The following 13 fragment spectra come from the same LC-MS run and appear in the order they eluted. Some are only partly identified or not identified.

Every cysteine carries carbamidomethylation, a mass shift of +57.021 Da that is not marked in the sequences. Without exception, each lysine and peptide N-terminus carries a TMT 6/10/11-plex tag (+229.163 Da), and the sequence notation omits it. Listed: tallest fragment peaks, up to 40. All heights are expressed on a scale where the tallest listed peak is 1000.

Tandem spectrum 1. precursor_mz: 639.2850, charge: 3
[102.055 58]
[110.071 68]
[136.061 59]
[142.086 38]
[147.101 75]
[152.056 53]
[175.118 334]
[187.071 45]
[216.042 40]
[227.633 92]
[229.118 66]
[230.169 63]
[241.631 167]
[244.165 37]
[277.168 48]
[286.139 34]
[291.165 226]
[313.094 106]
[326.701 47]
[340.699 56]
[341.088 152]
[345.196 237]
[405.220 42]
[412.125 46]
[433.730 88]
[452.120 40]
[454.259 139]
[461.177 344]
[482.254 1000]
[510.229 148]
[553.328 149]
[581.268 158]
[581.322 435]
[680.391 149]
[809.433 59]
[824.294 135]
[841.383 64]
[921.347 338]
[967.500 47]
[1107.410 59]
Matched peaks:
ion	m/z
y1	175.118
y4	510.229
y5	581.268
y6	824.294
y7	921.347
y7++	461.177
y9	1107.410
b1	345.196
b2	482.254
b2++	241.631
b3	581.322
b3++	291.165
b4	680.391
b4++	340.699
b5	809.433
b5++	405.220
b6++	433.730
a2	454.259
a3	553.328
int. EG	187.071
int. VE	229.118
int. VEG	286.139
int. PY[+79.9663]-CO	313.094
int. PY[+79.9663]	341.088
int. PY[+79.9663]A	412.125
imm(E)	102.055
imm(H)	110.071
imm(Y(ph))	216.042
tag ion	230.169
Peptide: DHVVEGEPY[+79.9663]AGYDR
Estimated probability: 0.98
Other candidates: none in contention
Chemical formula: C78[13C]4H120N20[15N]O30P
Calculated mass: 1914.8352 Da
Explained intensity: 89%
Precursor neutral mass: 1914.833 Da
Residues whose order the peaks leave open: G11-D13

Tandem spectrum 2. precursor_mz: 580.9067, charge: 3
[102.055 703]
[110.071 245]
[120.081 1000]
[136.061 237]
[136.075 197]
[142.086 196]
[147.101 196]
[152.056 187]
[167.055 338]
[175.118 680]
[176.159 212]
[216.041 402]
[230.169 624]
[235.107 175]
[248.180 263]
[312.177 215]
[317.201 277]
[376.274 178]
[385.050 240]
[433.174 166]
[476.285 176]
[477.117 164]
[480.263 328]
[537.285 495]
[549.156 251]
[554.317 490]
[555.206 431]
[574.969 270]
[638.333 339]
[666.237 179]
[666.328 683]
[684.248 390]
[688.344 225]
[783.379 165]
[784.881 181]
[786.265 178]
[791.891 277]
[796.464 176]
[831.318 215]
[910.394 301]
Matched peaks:
ion	m/z
y1	175.118
y2	312.177
y3	555.206
y4	684.248
y5	831.318
b1	317.201
b2	480.263
b3	537.285
b4	666.328
b6	910.394
y4-H2O	666.237
a4	638.333
imm(E)	102.055
imm(H)	110.071
imm(F)	120.081
imm(Y)	136.075
imm(Y(ph))	216.041
tag ion	230.169
Peptide: SYGEEDFEY[+79.9663]HR
Estimated probability: 0.99
Other candidates: none in contention
Chemical formula: C71[13C]4H103N17[15N]O28P
Calculated mass: 1739.7031 Da
Explained intensity: 61%
Precursor neutral mass: 1739.698 Da
Residues whose order the peaks leave open: E5-D6

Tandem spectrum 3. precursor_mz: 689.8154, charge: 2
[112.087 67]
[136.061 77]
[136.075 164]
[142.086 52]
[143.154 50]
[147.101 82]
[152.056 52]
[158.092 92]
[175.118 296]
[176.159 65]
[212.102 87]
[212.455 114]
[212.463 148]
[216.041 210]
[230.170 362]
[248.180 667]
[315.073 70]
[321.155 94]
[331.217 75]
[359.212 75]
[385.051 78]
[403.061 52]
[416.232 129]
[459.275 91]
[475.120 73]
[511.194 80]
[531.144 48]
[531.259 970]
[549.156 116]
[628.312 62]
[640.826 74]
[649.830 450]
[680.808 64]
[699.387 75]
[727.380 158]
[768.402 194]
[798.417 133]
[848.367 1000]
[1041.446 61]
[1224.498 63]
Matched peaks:
ion	m/z
y1	175.118
y6	848.367
b1	359.212
b2	416.232
b3	531.259
b4	628.312
b5	727.380
b6	798.417
b7	1041.446
y1-NH3	158.092
y2-NH3	321.155
a1	331.217
a5	699.387
prec-H3PO4++	640.826
prec-H2O++	680.808
int. AY[+79.9663]	315.073
int. PVAY[+79.9663]	511.194
imm(R-NH3)	112.087
imm(Y)	136.075
imm(Y(ph))	216.041
tag ion	230.170
Peptide: EGDPVAY[+79.9663]YR
Estimated probability: 0.99
Other candidates: none in contention
Chemical formula: C56[13C]4H89N13[15N]O21P
Calculated mass: 1377.6169 Da
Explained intensity: 63%
Precursor neutral mass: 1377.616 Da
Residues whose order the peaks leave open: none

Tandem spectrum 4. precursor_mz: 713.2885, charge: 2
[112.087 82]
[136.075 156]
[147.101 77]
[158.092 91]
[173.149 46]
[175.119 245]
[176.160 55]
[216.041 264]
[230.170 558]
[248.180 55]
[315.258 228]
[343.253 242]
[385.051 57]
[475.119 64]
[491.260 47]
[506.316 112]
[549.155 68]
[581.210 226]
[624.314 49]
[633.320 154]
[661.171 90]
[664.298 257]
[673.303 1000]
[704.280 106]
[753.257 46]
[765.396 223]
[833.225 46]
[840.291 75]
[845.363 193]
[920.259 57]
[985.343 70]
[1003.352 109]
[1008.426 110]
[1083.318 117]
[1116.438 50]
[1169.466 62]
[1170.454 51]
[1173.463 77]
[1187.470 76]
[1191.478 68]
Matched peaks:
ion	m/z
y1	175.119
y3	661.171
y5	833.225
y6	920.259
y7	1083.318
b1	343.253
b2	506.316
b5	765.396
b6	1008.426
y1-NH3	158.092
a1	315.258
prec-H3PO4++	664.298
prec-H2O++	704.280
imm(R-NH3)	112.087
imm(Y)	136.075
imm(Y(ph))	216.041
tag ion	230.170
Peptide: IYSGDY[+79.9663]Y[+79.9663]R
Estimated probability: 0.55
Other candidates: IY[+79.9663]SGDYY[+79.9663]R, 0.25; IYS[+79.9663]GDYY[+79.9663]R, 0.10
Precursor neutral mass: 1424.562 Da

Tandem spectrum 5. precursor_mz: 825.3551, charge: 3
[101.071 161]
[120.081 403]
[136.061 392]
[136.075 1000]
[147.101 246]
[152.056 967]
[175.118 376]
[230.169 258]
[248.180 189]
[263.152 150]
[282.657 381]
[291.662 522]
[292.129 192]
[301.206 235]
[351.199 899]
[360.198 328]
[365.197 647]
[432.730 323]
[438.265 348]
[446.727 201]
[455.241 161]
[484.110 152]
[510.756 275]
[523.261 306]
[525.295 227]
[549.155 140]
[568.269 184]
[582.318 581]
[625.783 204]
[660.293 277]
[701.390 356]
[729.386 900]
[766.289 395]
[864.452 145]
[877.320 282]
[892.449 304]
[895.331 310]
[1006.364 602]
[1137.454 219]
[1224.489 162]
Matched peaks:
ion	m/z
y1	175.118
y3	360.198
y4	523.261
y5	766.289
y6	895.331
y8	1137.454
y9	1224.489
b1	301.206
b2	438.265
b3	525.295
b3++	263.152
b4	582.318
b4++	291.662
b5	729.386
b5++	365.197
b6	892.449
b6++	446.727
b7++	510.756
b8++	568.269
b9++	625.783
y6-H2O	877.320
y7-H2O	1006.364
b4-H2O++	282.657
b10-H2O++	660.293
a5	701.390
a6	864.452
int. YQ	292.129
imm(Q)	101.071
imm(F)	120.081
imm(Y)	136.075
tag ion	230.169
Peptide: AHSGFYQDDSLEEY[+79.9663]YGQR
Estimated probability: 0.85
Other candidates: AHSGFYQDDSLEEYY[+79.9663]GQR, 0.10
Chemical formula: C103[13C]4H150N26[15N]O39P
Calculated mass: 2473.0426 Da
Explained intensity: 76%
Precursor neutral mass: 2473.043 Da
Residues whose order the peaks leave open: L11-E12, G16-Q17

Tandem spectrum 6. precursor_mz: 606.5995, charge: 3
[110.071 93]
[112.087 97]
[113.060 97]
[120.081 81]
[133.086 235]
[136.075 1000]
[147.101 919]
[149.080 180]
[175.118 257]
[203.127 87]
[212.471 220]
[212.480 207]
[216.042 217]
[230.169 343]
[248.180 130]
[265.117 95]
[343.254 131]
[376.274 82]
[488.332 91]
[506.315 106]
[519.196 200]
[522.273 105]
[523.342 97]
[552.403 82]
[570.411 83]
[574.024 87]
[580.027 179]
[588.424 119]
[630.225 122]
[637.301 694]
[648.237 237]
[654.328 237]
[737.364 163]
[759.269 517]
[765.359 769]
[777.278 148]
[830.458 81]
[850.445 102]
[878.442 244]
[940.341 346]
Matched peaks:
ion	m/z
y1	175.118
y3	519.196
y4	648.237
y5	777.278
y6	940.341
b2	522.273
b3	637.301
b4	765.359
b5	878.442
y4-H2O	630.225
y5-H2O	759.269
a4	737.364
a5	850.445
imm(R-NH3)	112.087
imm(Y)	136.075
imm(Y(ph))	216.042
tag ion	230.169
Peptide: EYDQLYEEY[+79.9663]TR
Estimated probability: 0.99
Other candidates: none in contention
Chemical formula: C75[13C]4H114N16[15N]O30P
Calculated mass: 1816.7760 Da
Explained intensity: 60%
Precursor neutral mass: 1816.777 Da
Residues whose order the peaks leave open: E1-Y2, Y9-T10

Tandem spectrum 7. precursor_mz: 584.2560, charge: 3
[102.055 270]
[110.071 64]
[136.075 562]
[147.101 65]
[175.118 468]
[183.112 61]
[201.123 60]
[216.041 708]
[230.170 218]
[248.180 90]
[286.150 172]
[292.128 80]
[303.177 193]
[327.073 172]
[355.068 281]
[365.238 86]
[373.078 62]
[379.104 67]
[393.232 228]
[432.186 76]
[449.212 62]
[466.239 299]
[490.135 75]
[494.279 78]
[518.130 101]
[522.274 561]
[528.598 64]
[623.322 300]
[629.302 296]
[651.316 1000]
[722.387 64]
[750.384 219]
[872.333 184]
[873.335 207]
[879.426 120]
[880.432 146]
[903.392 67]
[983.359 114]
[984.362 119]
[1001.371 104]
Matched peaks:
ion	m/z
y1	175.118
y2	303.177
y3	466.239
y4	629.302
y5	872.333
y6	1001.371
b1	393.232
b2	522.274
b3	651.316
b4	750.384
b5	879.426
y2-NH3	286.150
y3-NH3	449.212
y6-H2O	983.359
a1	365.238
a2	494.279
a3	623.322
a4	722.387
int. YQ	292.128
int. EY[+79.9663]-H2O	355.068
int. EY[+79.9663]	373.078
imm(E)	102.055
imm(Y)	136.075
imm(Y(ph))	216.041
tag ion	230.170
y6-H2O isotope	984.362
Peptide: YEEVEY[+79.9663]YYQR
Estimated probability: 0.95
Other candidates: none in contention
Chemical formula: C75[13C]4H109N15[15N]O27P
Calculated mass: 1749.7490 Da
Explained intensity: 84%
Precursor neutral mass: 1749.746 Da
Residues whose order the peaks leave open: none

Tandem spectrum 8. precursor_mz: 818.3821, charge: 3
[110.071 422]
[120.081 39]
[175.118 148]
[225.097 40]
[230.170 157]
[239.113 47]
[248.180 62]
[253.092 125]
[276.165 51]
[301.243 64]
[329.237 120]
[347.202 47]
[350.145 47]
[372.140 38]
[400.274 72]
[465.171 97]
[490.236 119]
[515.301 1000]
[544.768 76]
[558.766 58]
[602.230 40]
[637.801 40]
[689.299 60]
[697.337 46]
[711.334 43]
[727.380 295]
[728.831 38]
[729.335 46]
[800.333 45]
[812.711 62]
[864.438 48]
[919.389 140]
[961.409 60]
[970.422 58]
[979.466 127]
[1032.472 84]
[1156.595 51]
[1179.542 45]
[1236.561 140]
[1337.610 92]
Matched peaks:
ion	m/z
y1	175.118
y2	276.165
y3	347.202
y5	689.299
y7	919.389
y8	1032.472
y9	1179.542
y10	1236.561
y11	1337.610
b1	329.237
b2	400.274
b3	515.301
b5	727.380
b6	864.438
b7	979.466
b7++	490.236
b8++	558.766
b10++	637.801
b11++	711.334
y6-H2O	800.333
y12-H2O++	728.831
y16-NH3++	961.409
a1	301.243
prec-NH3+++	812.711
int. DH-CO	225.097
int. HT	239.113
int. DH	253.092
int. PDH	350.145
int. DPDH	465.171
int. PDHDH	602.230
imm(H)	110.071
imm(F)	120.081
tag ion	230.170
y12-H2O++ isotope	729.335
Peptide: VADPDHDHTGFLTEY[+79.9663]VATR
Estimated probability: 0.99
Other candidates: none in contention
Chemical formula: C102[13C]4H159N27[15N]O37P
Calculated mass: 2452.1263 Da
Explained intensity: 92%
Precursor neutral mass: 2452.124 Da
Residues whose order the peaks leave open: P4-D5, T13-E14, Y15-V16

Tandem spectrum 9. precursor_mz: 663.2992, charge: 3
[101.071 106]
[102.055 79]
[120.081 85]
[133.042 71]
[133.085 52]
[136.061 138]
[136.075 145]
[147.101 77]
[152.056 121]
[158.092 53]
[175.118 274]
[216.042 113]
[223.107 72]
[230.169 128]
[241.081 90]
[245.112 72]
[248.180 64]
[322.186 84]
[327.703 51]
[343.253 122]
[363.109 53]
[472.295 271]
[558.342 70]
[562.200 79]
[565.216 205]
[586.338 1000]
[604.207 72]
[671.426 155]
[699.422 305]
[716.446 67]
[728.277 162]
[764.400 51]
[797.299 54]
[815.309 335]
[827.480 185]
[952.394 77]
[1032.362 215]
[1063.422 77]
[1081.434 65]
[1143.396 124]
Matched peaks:
ion	m/z
y1	175.118
y2	322.186
y3	565.216
y4	728.277
y5	815.309
y7	1032.362
b1	343.253
b2	472.295
b3	586.338
b4	699.422
b5	827.480
y1-NH3	158.092
y5-H2O	797.299
y8-H2O	1143.396
a3	558.342
a4	671.426
imm(Q)	101.071
imm(E)	102.055
imm(F)	120.081
imm(C(cam))	133.042
imm(Y)	136.075
imm(Y(ph))	216.042
tag ion	230.169
Peptide: IENLQEGCSYY[+79.9663]FR
Estimated probability: 0.90
Other candidates: IENLQEGCSY[+79.9663]YFR, 0.05
Chemical formula: C82[13C]4H128N20[15N]O29PS
Calculated mass: 1986.8750 Da
Explained intensity: 77%
Precursor neutral mass: 1986.876 Da
Residues whose order the peaks leave open: G7-C8

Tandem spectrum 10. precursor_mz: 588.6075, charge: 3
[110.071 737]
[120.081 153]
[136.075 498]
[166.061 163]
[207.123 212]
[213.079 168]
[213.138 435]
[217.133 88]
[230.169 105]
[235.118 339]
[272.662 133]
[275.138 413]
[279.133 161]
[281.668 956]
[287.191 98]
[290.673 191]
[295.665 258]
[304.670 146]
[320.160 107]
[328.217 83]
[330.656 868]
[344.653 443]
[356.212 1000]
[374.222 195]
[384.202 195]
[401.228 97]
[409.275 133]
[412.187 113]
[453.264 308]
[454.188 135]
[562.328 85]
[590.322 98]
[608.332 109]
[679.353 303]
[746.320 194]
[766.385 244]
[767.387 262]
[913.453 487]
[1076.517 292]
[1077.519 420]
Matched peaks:
ion	m/z
y2	279.133
y5	679.353
y6	766.385
y7	913.453
y8	1076.517
b1	287.191
b2	454.188
b4++	344.653
b2-H3PO4	356.212
b3-H3PO4	453.264
b4-H3PO4	590.322
b4-H3PO4++	295.665
int. PH-CO	207.123
int. PH	235.118
int. PFR	401.228
imm(H)	110.071
imm(F)	120.081
imm(Y)	136.075
tag ion	230.169
Peptide: GS[+79.9663]PHYFSPFRPY
Estimated probability: 0.95
Other candidates: none in contention
Chemical formula: C79[13C]4H112N18[15N]O22P
Calculated mass: 1762.8071 Da
Explained intensity: 52%
Precursor neutral mass: 1762.801 Da
Residues whose order the peaks leave open: P3-H4, P8-R10, P11-Y12

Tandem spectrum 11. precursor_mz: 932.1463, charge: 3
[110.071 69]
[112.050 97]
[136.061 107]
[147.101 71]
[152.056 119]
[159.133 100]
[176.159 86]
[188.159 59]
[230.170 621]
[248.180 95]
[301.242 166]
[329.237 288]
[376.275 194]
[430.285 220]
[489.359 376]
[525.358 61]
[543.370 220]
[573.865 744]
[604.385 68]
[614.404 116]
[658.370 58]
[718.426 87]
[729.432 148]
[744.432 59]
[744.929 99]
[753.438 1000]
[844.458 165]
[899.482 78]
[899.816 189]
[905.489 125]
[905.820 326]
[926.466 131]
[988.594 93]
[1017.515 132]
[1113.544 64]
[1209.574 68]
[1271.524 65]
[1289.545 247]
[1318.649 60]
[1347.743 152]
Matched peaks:
ion	m/z
y1	376.275
y2	489.359
y3	604.385
y4	718.426
y6++	573.865
y9++	753.438
b1	329.237
b2	430.285
b3	543.370
b4	614.404
b5	729.432
b6	844.458
b9	1289.545
y9-H2O++	744.432
y9-NH3++	744.929
b3-H2O	525.358
b9-H2O	1271.524
a1	301.242
prec-H3PO4+++	899.482
prec-NH3+++	926.466
int. DAKN	658.370
tag ion	230.170
prec-H3PO4+++ isotope	899.816
Peptide: VTIADDY[+79.9663]SDPFDAKNDLK
Estimated probability: 0.98
Other candidates: none in contention
Chemical formula: C113[13C]12H196N24[15N]3O42P
Calculated mass: 2793.4082 Da
Explained intensity: 75%
Precursor neutral mass: 2793.417 Da
Residues whose order the peaks leave open: Y7-D9, P10-D12, A13-K14

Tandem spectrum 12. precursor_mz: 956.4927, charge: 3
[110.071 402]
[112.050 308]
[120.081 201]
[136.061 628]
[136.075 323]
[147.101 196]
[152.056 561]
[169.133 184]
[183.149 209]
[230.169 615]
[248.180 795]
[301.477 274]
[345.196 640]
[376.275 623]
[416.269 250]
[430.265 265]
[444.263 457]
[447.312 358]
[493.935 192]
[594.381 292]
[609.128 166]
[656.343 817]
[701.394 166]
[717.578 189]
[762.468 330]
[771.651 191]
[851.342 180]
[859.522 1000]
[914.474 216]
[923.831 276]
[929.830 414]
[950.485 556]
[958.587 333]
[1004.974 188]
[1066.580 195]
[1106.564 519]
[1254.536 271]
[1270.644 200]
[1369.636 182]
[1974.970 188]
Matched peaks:
ion	m/z
y1	376.275
y2	447.312
y3	594.381
y5	762.468
y6	859.522
y6++	430.265
y7	958.587
y17++	1106.564
b1	345.196
b2	444.263
b4	656.343
b15++	1004.974
a2	416.269
prec-H3PO4+++	923.831
prec-H2O+++	950.485
imm(F)	120.081
imm(Y)	136.075
tag ion	230.169
Peptide: DVPDGPLLREETY[+79.9663]DVPPAFAK
Estimated probability: 0.90
Other candidates: none in contention
Chemical formula: C122[13C]8H202N27[15N]2O41P
Calculated mass: 2866.4560 Da
Explained intensity: 56%
Precursor neutral mass: 2866.456 Da
Residues whose order the peaks leave open: P3-D4, G5-D14, P17-A18

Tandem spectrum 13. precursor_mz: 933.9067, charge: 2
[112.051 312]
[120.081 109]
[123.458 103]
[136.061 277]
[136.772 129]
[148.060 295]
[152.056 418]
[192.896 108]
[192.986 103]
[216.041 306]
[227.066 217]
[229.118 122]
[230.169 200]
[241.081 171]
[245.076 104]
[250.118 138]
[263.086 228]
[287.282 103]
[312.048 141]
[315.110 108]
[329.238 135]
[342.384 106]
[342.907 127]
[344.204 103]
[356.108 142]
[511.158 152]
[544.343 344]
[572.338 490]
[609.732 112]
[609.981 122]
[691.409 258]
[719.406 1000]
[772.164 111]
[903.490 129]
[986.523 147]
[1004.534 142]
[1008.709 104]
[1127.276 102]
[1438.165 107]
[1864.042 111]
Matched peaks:
ion	m/z
y1	148.060
y2	263.086
b1	329.238
b3	572.338
b4	719.406
b6	903.490
b7	1004.534
y2-H2O	245.076
b7-H2O	986.523
a3	544.343
a4	691.409
int. VE	229.118
imm(F)	120.081
imm(Y(ph))	216.041
tag ion	230.169
Peptide: VGWFPSTY[+79.9663]VEEDE
Estimated probability: 0.98
Other candidates: none in contention
Chemical formula: C80[13C]4H117N15[15N]O30P
Calculated mass: 1865.7964 Da
Explained intensity: 52%
Precursor neutral mass: 1865.799 Da
Residues whose order the peaks leave open: G2-W3, P5-S6, Y8-E11

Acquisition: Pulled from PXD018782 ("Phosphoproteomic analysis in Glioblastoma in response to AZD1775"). The sample was sourced from Homo sapiens. The sample: strain: patient-derived xenograft line GBM12; material: glioblastoma xenograft tumour tissue; health: glioblastoma; method: TMT5plex labelling. Peptides were generated by digestion with trypsin. Fragmentation type: HCD.